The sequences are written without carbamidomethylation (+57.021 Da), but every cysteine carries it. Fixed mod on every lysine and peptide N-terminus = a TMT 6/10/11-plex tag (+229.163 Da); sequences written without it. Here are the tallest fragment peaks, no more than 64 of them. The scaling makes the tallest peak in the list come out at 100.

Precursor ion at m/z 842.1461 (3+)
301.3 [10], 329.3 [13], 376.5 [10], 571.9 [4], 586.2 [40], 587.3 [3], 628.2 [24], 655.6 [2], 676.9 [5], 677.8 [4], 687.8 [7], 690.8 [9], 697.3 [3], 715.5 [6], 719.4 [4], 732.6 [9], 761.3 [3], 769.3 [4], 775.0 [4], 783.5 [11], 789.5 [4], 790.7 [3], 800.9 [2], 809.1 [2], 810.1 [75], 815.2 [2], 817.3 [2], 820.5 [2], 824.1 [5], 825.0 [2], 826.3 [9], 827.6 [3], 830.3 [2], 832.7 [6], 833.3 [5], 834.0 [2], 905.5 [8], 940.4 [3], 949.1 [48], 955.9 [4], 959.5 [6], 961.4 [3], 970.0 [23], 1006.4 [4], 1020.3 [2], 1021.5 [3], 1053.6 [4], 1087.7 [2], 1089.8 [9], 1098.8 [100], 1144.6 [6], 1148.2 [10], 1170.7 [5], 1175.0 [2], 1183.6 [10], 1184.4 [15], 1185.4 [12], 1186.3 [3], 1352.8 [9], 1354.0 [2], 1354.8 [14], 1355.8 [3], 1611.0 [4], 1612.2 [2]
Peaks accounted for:
m/z 376.5: y1
m/z 586.2: y3
m/z 715.5: y4
m/z 959.5: y6
m/z 1087.7: y7
m/z 1144.6: y8
m/z 1354.8: y10
m/z 949.1: y13++
m/z 1098.8: y16++
m/z 329.3: b1
m/z 628.2: b4
m/z 1170.7: b7
m/z 690.8: b9++
m/z 719.4: b10++
m/z 783.5: b11++
m/z 905.5: b13++
m/z 970.0: b14++
m/z 826.3: y5-H2O
m/z 1089.8: y16-H2O++
m/z 301.3: a1
m/z 587.3: y3 13C
m/z 1355.8: y10 13C
Plausible peptides: {"VPSDANKPLGQDEEPLK": 0.99}
Mods: only the fixed ones; Precursor mass error: +0.5 ppm; Share of listed intensity explained: 59%; From protein: tRNA endonuclease ANKZF1 (Ankzf1, Q80UU1); Protein's organism: Mus musculus; Neutral mass: 2523.416 Da

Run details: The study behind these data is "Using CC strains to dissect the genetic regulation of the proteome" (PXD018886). Biological source: Mus musculus. Proteolysis was carried out with trypsin. Instrument and fragmentation method: Orbitrap Fusion Lumos, CID. Fragment m/z values are accurate only to about 0.5.